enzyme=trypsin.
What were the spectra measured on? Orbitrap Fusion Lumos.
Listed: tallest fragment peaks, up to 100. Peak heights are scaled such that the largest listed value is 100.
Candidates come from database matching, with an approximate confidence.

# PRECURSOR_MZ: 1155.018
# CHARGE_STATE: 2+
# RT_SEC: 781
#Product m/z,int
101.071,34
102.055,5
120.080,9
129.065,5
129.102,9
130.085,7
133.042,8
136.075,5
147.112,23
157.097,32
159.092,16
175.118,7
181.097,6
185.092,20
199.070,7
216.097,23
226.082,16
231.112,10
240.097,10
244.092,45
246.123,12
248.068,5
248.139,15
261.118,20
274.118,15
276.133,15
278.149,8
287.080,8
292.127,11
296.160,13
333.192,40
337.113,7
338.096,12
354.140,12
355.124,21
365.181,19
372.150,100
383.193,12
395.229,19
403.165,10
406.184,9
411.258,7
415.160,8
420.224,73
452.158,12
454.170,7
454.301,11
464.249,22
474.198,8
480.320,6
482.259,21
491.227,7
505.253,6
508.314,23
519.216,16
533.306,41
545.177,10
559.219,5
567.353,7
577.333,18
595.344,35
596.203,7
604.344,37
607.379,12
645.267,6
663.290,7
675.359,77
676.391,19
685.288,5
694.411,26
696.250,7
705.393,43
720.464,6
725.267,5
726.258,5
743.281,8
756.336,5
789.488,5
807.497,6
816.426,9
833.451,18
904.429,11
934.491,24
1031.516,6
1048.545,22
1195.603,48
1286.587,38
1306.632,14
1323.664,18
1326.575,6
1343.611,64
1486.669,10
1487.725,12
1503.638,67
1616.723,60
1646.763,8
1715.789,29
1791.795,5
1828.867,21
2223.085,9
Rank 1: NEQFGSC[Carbamidomethyl]YQFNTQTALSWK [secure, 99%]
Mods: carbamidomethylation on C7 | Monoisotopic mass: 2308.0219 Da | Explained intensity: 49%
Labelled peaks: 101.07 [imm. Q] | 102.06 [imm. E] | 120.08 [imm. F] | 129.10 [y1-18] | 130.09 [y1-17] | 133.04 [imm. C(cam)] | 136.08 [imm. Y] | 147.11 [y1] | 159.09 [imm. W] | 216.10 [a2] | 226.08 [b2-18] | 244.09 [b2] | 246.12 [SW-28 internal] | 248.07 [SC[Carbamidomethyl] internal] | 248.14 [QF-28 internal] | 274.12 [SW internal] | 276.13 [QF internal] | 292.13 [YQ internal] | 333.19 [y2] | 354.14 [b3-18] | 355.12 [b3-17] | 372.15 [b3] | 420.22 [y3] | 452.16 [C[Carbamidomethyl]YQ internal] | 491.23 [a4] | 519.22 [b4] | 533.31 [y4] | 559.22 [b5-17] | 604.34 [y5] | 645.27 [b6-18] | 705.39 [y6] | 816.43 [y7-17] | 833.45 [y7] | 934.49 [y8] | 1031.52 [y9-17] | 1048.55 [y9] | 1195.60 [y10] | 1306.63 [y11-17] | 1323.66 [y11] | 1646.76 [y13] | 1715.79 [y14-18]
Probable co-eluting peptide: SPPTVLVIC[Carbamidomethyl]GPGNNGGDGLVC[Carbamidomethyl]AR (2+), giving 175.12 [y1] | 185.09 [b2] | 383.19 [b4] | 406.18 [y3] | 482.26 [b5] | 505.25 [y4] | 595.34 [b6] | 675.36 [y6] | 694.41 [b7] | 807.50 [b8] | 904.43 [y9] | 1286.59 [y13] | 1343.61 [y14] | 1503.64 [y15] | 1616.72 [y16] | 1828.87 [y18] | 2223.09 [y22]